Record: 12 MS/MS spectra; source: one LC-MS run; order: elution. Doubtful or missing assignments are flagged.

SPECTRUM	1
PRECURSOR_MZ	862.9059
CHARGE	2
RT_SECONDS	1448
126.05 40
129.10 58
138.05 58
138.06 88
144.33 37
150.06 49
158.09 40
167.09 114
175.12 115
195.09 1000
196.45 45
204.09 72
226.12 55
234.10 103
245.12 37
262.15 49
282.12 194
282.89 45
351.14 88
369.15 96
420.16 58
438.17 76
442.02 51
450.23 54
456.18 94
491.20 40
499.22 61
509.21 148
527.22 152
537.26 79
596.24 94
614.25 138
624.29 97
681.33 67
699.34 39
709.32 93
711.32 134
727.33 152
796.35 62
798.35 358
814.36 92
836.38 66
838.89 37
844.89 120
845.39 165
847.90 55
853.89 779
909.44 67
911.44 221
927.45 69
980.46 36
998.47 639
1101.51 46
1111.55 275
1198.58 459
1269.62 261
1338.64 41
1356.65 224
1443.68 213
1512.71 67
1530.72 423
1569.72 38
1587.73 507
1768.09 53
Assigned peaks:
m/z 175.12: y_1 +R
m/z 262.15: y_2 +S
m/z 450.23: y_4 +ST
m/z 537.26: y_5 +S
m/z 624.29: y_6 +S
m/z 711.32: y_7 +S
m/z 798.35: y_8 +S
m/z 911.44: y_9 +L
m/z 998.47: y_10 +S
m/z 158.09: y_1-NH3
m/z 245.12: y_2-NH3
m/z 980.46: y_10-H2O
m/z 709.32: b_8-NH3
m/z 796.35: b_9-NH3
m/z 909.44: b_10-NH3
m/z 853.89: p-NH3^2
m/z 282.12: HGS internal
m/z 369.15: HGSS internal
Ranking:
* AKHGSSSASLSSSSSTSR via the M+1 peak: likely
* KAHGSSSASLSSSSSTSR via the M+1 peak: long shot

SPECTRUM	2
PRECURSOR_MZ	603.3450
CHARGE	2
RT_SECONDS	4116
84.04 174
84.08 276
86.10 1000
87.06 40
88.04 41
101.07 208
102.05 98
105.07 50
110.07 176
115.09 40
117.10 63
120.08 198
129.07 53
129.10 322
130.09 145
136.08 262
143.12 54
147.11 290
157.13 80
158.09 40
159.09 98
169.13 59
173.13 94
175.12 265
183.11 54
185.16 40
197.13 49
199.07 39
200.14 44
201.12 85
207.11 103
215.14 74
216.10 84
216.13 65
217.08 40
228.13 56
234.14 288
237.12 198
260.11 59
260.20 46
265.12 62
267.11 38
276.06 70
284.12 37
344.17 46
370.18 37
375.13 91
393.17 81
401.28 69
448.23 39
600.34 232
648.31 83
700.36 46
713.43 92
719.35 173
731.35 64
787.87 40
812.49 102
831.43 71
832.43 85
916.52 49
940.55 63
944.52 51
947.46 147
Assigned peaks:
m/z 175.12: y_1 +R
m/z 600.34: y_5
m/z 713.43: y_6 +I
m/z 812.49: y_7 +V
m/z 940.55: y_8 +Q
m/z 265.12: b_2 +TY
m/z 393.17: b_3 +Q
m/z 158.09: y_1-NH3
m/z 237.12: a_2
m/z 84.04: imm. Q-NH3
m/z 86.10: imm. L/I
m/z 87.06: imm. N
m/z 101.07: imm. Q
m/z 136.08: imm. Y
Ranking:
* TYQVIPINTR via the M+1 peak: very likely
Calculated monoisotopic mass: 1203.6612 Da
Cleavages seen: 5 of 9
Residues whose order the peaks leave open: T1-Y2, P6-T9

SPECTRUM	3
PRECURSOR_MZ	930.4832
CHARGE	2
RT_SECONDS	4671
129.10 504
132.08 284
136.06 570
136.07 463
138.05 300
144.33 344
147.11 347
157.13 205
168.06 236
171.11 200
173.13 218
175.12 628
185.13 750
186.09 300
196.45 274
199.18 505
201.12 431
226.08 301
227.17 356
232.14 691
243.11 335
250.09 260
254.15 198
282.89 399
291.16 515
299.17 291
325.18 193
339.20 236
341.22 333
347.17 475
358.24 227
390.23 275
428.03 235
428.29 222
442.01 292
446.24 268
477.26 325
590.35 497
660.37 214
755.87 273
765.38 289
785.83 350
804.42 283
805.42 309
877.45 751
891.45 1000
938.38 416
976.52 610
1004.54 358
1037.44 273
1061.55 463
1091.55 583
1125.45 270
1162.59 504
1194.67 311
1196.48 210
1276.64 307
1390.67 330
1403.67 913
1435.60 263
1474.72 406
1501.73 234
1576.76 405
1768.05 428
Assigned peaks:
m/z 175.12: y_1 +R
m/z 232.14: y_2 +G
m/z 347.17: y_3 +D
m/z 446.24: y_4 +V
m/z 660.37: y_6 +TL
m/z 804.42: y_8 +GS
m/z 891.45: y_9 +S
m/z 1004.54: y_10 +L
m/z 1061.55: y_11 +G
m/z 1403.67: y_15
m/z 1474.72: y_16 +A
m/z 185.13: b_2 +LA
m/z 157.13: a_2
m/z 186.09: AGG internal
m/z 805.42: y_8 13C
Ranking:
* LAVTAGGNNGLSGSTLVDGR via the M+1 peak: near certain
Calculated monoisotopic mass: 1857.9545 Da
Cleavages seen: 12 of 19
Residues whose order the peaks leave open: L1-A2, V3-T4, G6-N9, G13-S14, T15-L16
Probably mixed in: LLNQNNADVATDLSVGSK, 2+, precursor 929.98. Ions: y_1 147.11, b_2 227.17, y_3 291.16, b_3 341.22, y_4 390.23, y_5 477.26, y_6 590.35, y_9 877.45, y_10 976.52, y_11 1091.55, y_12 1162.59, y_13 1276.64, y_14 1390.67

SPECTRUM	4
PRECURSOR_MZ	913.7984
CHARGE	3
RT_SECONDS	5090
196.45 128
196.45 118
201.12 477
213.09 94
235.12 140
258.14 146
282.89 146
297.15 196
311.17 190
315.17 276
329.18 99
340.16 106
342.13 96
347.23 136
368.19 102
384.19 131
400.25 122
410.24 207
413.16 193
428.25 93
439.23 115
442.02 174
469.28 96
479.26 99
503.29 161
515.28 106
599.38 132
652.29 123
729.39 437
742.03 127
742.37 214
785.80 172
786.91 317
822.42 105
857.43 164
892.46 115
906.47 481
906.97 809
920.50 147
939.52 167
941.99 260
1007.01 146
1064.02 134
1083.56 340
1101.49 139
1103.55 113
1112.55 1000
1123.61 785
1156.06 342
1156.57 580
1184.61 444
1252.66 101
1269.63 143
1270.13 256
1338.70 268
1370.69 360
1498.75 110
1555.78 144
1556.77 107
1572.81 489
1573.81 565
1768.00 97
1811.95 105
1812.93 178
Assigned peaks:
m/z 503.29: y_5
m/z 729.39: y_7 +PE
m/z 939.52: y_9 +PI
m/z 1123.61: y_11 +PS
m/z 1338.70: y_13 +SQ
m/z 1572.81: y_15 +PH
m/z 786.91: y_15^2
m/z 822.42: y_16^2 +A
m/z 1811.95: y_18 +PA
m/z 906.47: y_18^2
m/z 941.99: y_19^2 +A
m/z 1064.02: y_21^2 +DE
m/z 1112.55: y_22^2 +P
m/z 1156.06: y_23^2 +S
m/z 1269.63: y_26^2 +GGL
m/z 201.12: b_2 +TV
m/z 258.14: b_3 +G
m/z 315.17: b_4 +G
m/z 428.25: b_5 +L
m/z 515.28: b_6 +S
m/z 1555.78: y_15-NH3
m/z 1103.55: y_22-H2O^2
m/z 297.15: b_4-H2O
m/z 410.24: b_5-H2O
m/z 400.25: a_5
m/z 213.09: PD internal
m/z 235.12: PH internal
m/z 311.17: APAA internal
m/z 329.18: AGSL internal
m/z 342.13: PDE internal
m/z 413.16: PDEA internal
m/z 906.97: y_18^2 13C
m/z 1156.57: y_23^2 13C
m/z 1270.13: y_26^2 13C
m/z 1573.81: y_15 13C
Ranking:
* TVGGLSPDEAPAAPHSQPSPIPEAGSLR via the M+1 peak: near certain
Calculated monoisotopic mass: 2737.3671 Da
Cleavages seen: 15 of 27
Residues whose order the peaks leave open: T1-V2, D8-E9, P11-A12, P14-H15, S16-Q17, P18-S19, P20-I21, P22-E23, A24-R28

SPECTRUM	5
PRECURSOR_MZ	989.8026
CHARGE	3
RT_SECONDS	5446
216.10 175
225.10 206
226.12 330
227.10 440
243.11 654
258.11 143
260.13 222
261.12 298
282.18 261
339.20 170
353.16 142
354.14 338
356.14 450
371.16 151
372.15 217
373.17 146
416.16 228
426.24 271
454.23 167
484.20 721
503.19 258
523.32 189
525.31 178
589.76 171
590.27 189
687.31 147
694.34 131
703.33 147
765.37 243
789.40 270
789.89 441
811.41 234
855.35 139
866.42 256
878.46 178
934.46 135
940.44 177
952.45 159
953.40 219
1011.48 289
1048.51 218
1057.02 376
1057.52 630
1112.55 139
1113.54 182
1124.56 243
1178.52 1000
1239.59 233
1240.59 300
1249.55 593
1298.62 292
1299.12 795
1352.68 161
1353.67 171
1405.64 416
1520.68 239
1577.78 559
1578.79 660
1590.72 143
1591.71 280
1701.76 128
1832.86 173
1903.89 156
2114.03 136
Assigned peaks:
m/z 416.16: y_3 +HEM
m/z 503.19: y_4 +S
m/z 687.31: y_6 +AL
m/z 953.40: y_8 +HE
m/z 1178.52: y_10 +PQ
m/z 589.76: y_10^2
m/z 1249.55: y_11 +A
m/z 1405.64: y_13 +GV
m/z 703.33: y_13^2
m/z 1520.68: y_14 +N[Deamidated]
m/z 1591.71: y_15 +A
m/z 1832.86: y_17 +LQ
m/z 1903.89: y_18 +A
m/z 952.45: y_18^2
m/z 2114.03: y_20 +PI
m/z 1057.52: y_20^2
m/z 1299.12: y_24^2
m/z 243.11: b_3 +ANG
m/z 371.16: b_4 +Q
m/z 1701.76: y_16-H2O
m/z 1048.51: y_20-H2O^2
m/z 1112.55: y_21-H2O^2
m/z 225.10: b_3-H2O
m/z 353.16: b_4-H2O
m/z 354.14: b_4-NH3
m/z 226.12: QP internal
m/z 227.10: PE internal
m/z 258.11: EQ internal
m/z 282.18: PIA internal
m/z 339.20: QPI internal
m/z 356.14: PEE internal
m/z 372.15: QAN[Deamidated]G internal
m/z 484.20: QPEE internal
m/z 523.32: PIALQ internal
m/z 694.34: PEEQPI internal
m/z 590.27: y_10^2 13C
Ranking:
* ANGQPEEQPIALQAN[Deamidated]GVAPQHEALSHEM: near certain
Calculated monoisotopic mass: 2966.3828 Da
Precursor error: +1.1 ppm
Cleavages seen: 14 of 27
Residues whose order the peaks leave open: A1-G3, P5-Q8, P9-I10, L12-Q13, G16-V17, P19-Q20, H21-E22, A23-L24, H26-M28

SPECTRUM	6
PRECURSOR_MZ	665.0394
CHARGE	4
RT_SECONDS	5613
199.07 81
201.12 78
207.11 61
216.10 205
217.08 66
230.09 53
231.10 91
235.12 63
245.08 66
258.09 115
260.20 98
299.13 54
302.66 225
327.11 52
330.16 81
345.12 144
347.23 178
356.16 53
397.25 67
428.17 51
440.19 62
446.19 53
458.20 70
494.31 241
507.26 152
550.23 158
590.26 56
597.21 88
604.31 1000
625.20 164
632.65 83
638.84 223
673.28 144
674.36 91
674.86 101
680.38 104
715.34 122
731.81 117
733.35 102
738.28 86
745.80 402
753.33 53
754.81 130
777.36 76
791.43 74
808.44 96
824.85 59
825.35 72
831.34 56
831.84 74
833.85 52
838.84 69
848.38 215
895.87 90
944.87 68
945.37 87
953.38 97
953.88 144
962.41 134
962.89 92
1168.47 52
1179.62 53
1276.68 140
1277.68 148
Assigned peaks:
m/z 260.20: y_2 +LK
m/z 347.23: y_3 +S
m/z 507.26: y_4 +C[Carbamidomethyl]
m/z 604.31: y_5 +P
m/z 302.66: y_5^2
m/z 733.35: y_6 +E
m/z 848.38: y_7 +D
m/z 245.08: b_2 +ED
m/z 673.28: b_11^2
m/z 754.81: b_12^2 +Y
m/z 715.34: y_6-H2O
m/z 625.20: b_5-H2O
m/z 738.28: b_6-H2O
m/z 745.80: b_12-H2O^2
m/z 838.84: b_13-H2O^2
m/z 895.87: b_14-H2O^2
m/z 953.38: b_15-H2O^2
m/z 953.88: b_15-NH3^2
m/z 217.08: a_2
m/z 201.12: SL internal
m/z 230.09: PC[Carbamidomethyl]-CO internal
m/z 258.09: PC[Carbamidomethyl] internal
m/z 327.11: PC[Carbamidomethyl]S-H2O internal
m/z 345.12: PC[Carbamidomethyl]S internal
m/z 458.20: PC[Carbamidomethyl]SL internal
Ranking:
* EDC[Carbamidomethyl]THINFRGDYWNDEPC[Carbamidomethyl]SLK via the M+1 peak: near certain
Calculated monoisotopic mass: 2655.1118 Da
Cleavages seen: 9 of 20
Residues whose order the peaks leave open: E1-D2, C3-D11, W13-N14, L20-K21

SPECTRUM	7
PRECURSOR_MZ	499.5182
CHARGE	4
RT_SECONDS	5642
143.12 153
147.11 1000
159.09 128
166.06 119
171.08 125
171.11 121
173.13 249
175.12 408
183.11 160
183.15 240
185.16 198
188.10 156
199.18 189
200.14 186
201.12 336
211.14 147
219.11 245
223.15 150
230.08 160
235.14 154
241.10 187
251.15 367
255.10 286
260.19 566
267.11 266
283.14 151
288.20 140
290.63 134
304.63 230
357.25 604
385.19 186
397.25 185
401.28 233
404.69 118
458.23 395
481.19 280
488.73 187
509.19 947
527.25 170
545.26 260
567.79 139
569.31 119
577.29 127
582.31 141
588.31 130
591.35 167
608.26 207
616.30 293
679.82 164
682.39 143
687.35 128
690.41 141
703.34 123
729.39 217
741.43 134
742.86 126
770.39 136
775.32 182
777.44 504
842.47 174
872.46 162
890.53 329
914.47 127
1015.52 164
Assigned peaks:
m/z 147.11: y_1 +K
m/z 260.19: y_2 +I
m/z 397.25: y_3 +H
m/z 682.39: y_6 +GDI
m/z 914.47: y_8 +TM
m/z 1015.52: y_9 +T
m/z 458.23: b_4
m/z 545.26: b_5 +S
m/z 616.30: b_6 +A
m/z 729.39: b_7 +I
m/z 842.47: b_8 +I
m/z 742.86: b_14^2
m/z 567.79: y_10-H2O^2
m/z 527.25: b_5-H2O
m/z 582.31: b_11-H2O^2
m/z 588.31: a_6
Ranking:
* RVSDSAIIHTTMGDIHIK via the M+1 peak: near certain
Calculated monoisotopic mass: 1993.0415 Da
Cleavages seen: 12 of 17
Residues whose order the peaks leave open: R1-D4, T11-M12, G13-D14

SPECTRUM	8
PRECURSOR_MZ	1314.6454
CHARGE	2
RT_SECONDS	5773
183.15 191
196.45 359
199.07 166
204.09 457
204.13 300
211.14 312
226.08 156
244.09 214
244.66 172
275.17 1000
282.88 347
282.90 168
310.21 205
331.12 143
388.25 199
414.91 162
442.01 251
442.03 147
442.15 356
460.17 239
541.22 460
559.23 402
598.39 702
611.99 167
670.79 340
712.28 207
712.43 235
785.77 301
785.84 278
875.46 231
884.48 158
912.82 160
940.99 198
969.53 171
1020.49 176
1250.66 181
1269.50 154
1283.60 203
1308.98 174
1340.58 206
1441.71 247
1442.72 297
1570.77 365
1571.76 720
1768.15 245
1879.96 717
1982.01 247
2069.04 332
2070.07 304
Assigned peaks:
m/z 204.13: y_2 +GK
m/z 275.17: y_3 +A
m/z 388.25: y_4 +I
m/z 598.39: y_6 +PL
m/z 712.43: y_7 +N
m/z 969.53: y_9 +EQ
m/z 1441.71: y_13
m/z 1570.77: y_14 +E
m/z 1879.96: y_17 +PLV
m/z 460.17: b_4
m/z 559.23: b_5 +V
m/z 199.07: b_2-H2O
m/z 442.15: b_4-H2O
m/z 541.22: b_5-H2O
m/z 310.21: PLV internal
m/z 331.12: SEN internal
m/z 1442.72: y_13 13C
m/z 1571.76: y_14 13C
Ranking:
* ESENVSTPLVEQSQEEQNPLIAGK via the M+2 peak: very likely
Calculated monoisotopic mass: 2625.2770 Da
Cleavages seen: 11 of 23
Residues whose order the peaks leave open: E1-N4, S6-T7, P8-V10, Q12-E15, E16-Q17, P19-L20, G23-K24

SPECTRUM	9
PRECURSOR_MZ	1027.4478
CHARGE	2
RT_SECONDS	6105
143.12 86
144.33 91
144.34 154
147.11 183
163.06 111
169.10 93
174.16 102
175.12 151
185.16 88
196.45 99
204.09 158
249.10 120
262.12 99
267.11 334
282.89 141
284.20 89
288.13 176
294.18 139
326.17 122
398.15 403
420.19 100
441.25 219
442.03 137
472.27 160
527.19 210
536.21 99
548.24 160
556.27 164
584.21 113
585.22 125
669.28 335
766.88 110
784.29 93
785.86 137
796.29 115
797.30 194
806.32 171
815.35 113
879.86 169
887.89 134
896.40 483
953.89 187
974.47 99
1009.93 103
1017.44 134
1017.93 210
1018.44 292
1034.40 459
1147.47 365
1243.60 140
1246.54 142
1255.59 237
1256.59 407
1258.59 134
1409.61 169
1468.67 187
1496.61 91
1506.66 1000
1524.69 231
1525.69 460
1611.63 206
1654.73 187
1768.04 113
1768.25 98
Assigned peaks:
m/z 175.12: y_1 +R
m/z 669.28: y_5
m/z 784.29: y_6 +D
m/z 1034.40: y_8 +SY
m/z 1147.47: y_9 +I
m/z 1246.54: y_10 +V
m/z 1409.61: y_11 +Y
m/z 1506.66: y_12 +P
m/z 420.19: b_4
m/z 548.24: b_5 +Q
m/z 288.13: b_3-H2O
m/z 1018.44: p-H2O^2
Ranking:
* GTFNQPYVISYDYNC[Carbamidomethyl]GR: very likely
Calculated monoisotopic mass: 2052.9000 Da
Precursor error: -9.2 ppm
Cleavages seen: 9 of 16
Residues whose order the peaks leave open: G1-N4, S10-Y11, Y13-G16

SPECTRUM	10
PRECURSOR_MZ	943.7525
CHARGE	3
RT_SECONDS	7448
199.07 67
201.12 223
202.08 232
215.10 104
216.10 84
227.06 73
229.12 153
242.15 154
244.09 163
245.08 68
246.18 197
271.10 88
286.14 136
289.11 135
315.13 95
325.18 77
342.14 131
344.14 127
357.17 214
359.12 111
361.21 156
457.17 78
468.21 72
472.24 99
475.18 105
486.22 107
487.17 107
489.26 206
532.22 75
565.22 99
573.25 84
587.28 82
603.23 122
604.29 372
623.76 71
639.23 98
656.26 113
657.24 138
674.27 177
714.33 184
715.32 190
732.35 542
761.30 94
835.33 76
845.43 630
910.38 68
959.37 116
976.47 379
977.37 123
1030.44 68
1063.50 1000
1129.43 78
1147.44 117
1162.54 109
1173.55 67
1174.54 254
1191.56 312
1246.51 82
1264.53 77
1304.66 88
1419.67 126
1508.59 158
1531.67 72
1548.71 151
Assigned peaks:
m/z 246.18: y_2 +VK
m/z 361.21: y_3 +D
m/z 489.26: y_4 +Q
m/z 604.29: y_5 +D
m/z 732.35: y_6 +Q
m/z 845.43: y_7 +I
m/z 202.08: b_2 +SN
m/z 289.11: b_3 +S
m/z 475.18: b_5 +AD
m/z 603.23: b_6 +Q
m/z 674.27: b_7 +A
m/z 761.30: b_8 +S
m/z 977.37: b_10 +SE
m/z 1264.53: b_13 +STV
m/z 1508.59: b_15 +ED
m/z 472.24: y_4-NH3
m/z 714.33: y_6-H2O
m/z 715.32: y_6-NH3
m/z 271.10: b_3-H2O
m/z 342.14: b_4-H2O
m/z 457.17: b_5-H2O
m/z 656.26: b_7-H2O
m/z 657.24: b_7-NH3
m/z 959.37: b_10-H2O
m/z 1147.44: b_12-H2O
m/z 1246.51: b_13-H2O
m/z 201.12: TV internal
m/z 215.10: DV internal
m/z 216.10: QS internal
m/z 227.06: ED-H2O internal
m/z 229.12: VE internal
m/z 242.15: LQ internal
m/z 244.09: DQ internal
m/z 245.08: ED internal
m/z 315.13: ADQ internal
m/z 344.14: VED internal
m/z 357.17: DLQ internal
m/z 359.12: DQD internal
m/z 486.22: EDLQ internal
m/z 487.17: QDQD internal
Ranking:
* SNSADQASSESTVEDLQSM[Oxidation]IQDQDVK via the M+1 peak: near certain
Calculated monoisotopic mass: 2827.2302 Da
Cleavages seen: 15 of 25
Residues whose order the peaks leave open: S1-N2, A4-D5, S9-E10, S11-V13, E14-D15, L16-M19, V25-K26

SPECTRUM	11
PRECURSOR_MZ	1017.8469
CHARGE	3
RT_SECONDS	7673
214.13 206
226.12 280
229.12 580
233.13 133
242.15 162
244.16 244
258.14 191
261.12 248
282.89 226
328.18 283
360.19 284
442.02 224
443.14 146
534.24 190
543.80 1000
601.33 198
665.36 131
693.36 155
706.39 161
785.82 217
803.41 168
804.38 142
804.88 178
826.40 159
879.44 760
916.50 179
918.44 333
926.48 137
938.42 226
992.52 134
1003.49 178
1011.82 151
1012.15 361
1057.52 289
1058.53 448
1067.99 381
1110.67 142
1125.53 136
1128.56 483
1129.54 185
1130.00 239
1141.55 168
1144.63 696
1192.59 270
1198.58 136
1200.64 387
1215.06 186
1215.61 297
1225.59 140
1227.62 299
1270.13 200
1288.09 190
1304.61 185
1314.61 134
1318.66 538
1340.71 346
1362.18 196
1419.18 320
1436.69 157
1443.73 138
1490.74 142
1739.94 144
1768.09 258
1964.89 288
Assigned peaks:
m/z 601.33: y_5
m/z 543.80: y_9^2
m/z 804.38: y_13^2
m/z 918.44: y_15^2 +VE
m/z 1067.99: y_18^2 +PSD
m/z 1419.18: y_24^2
m/z 214.13: b_2 +GR
m/z 803.41: b_7
m/z 916.50: b_8 +I
m/z 1215.61: b_11 +PSD
m/z 1443.73: b_13 +VE
m/z 1964.89: b_17
m/z 1225.59: b_21^2
m/z 1198.58: b_11-NH3
m/z 1011.82: p-NH3^3
m/z 804.88: y_13^2 13C
m/z 1012.15: p-NH3^3 13C
Ranking:
* GRPITMFIPSDVENYEDVRTELPSER via the M+1 peak: very likely
Calculated monoisotopic mass: 3049.4815 Da
Cleavages seen: 7 of 25
Residues whose order the peaks leave open: G1-R2, P3-F7, P9-D11, V12-E13, N14-D17, V18-E21, L22-R26

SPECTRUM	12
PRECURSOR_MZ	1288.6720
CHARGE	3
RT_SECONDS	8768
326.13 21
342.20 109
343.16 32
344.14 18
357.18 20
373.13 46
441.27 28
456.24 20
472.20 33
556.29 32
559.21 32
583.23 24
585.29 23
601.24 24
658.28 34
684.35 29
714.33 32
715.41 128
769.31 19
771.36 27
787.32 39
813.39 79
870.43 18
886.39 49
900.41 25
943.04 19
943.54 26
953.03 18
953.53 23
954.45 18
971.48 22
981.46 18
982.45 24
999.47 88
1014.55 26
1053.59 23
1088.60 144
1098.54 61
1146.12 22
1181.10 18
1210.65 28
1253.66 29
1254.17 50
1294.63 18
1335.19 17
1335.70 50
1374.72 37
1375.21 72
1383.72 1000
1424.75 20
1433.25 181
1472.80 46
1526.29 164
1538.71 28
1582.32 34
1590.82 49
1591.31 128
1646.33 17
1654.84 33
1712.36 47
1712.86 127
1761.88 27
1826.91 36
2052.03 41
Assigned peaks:
m/z 715.41: y_7
m/z 1014.55: y_10 +GIE
m/z 1472.80: y_14
m/z 953.03: y_17^2 +YLR
m/z 1088.60: y_20^2 +ASL
m/z 1146.12: y_21^2 +D
m/z 1253.66: y_23^2 +SQ
m/z 1335.19: y_24^2 +Y
m/z 1383.72: y_25^2 +P
m/z 1433.25: y_26^2 +V
m/z 1526.29: y_27^2 +W
m/z 1590.82: y_28^2 +E
m/z 1654.84: y_29^2 +Q
m/z 1712.36: y_30^2 +D
m/z 1761.88: y_31^2 +V
m/z 342.20: b_3 +LVE
m/z 441.27: b_4 +V
m/z 556.29: b_5 +D
m/z 684.35: b_6 +Q
m/z 813.39: b_7 +E
m/z 999.47: b_8 +W
m/z 1098.54: b_9 +V
m/z 1374.72: y_25-H2O^2
m/z 1375.21: y_25-NH3^2
m/z 1646.33: y_29-NH3^2
m/z 981.46: b_8-H2O
m/z 982.45: b_8-NH3
m/z 971.48: a_8
m/z 326.13: EVD-H2O internal
m/z 343.16: VDQ internal
m/z 344.14: EVD internal
m/z 373.13: DQE internal
m/z 472.20: EVDQ internal
m/z 559.21: DQEW internal
m/z 953.53: y_17^2 13C
m/z 1254.17: y_23^2 13C
m/z 1335.70: y_24^2 13C
m/z 1591.31: y_28^2 13C
m/z 1712.86: y_30^2 13C
Ranking:
* LVEVDQEWVPYSQDASLYLRPTFIGIEPSLGVSR: very likely
Calculated monoisotopic mass: 3862.9782 Da
Precursor error: +4.1 ppm
Cleavages seen: 15 of 33
Residues whose order the peaks leave open: L1-E3, S12-Q13, A15-L17, Y18-R20, P21-I24, G25-E27, P28-R34

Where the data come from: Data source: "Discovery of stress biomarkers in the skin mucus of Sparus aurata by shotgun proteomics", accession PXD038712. organism=Sparus aurata. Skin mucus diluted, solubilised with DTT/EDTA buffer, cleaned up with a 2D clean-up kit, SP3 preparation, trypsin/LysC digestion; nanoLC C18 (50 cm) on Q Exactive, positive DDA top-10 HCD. Conditions of this sample: material: skin mucus; treatment: hypoxia. Protease for the digest: trypsin. MS instrument: Q Exactive.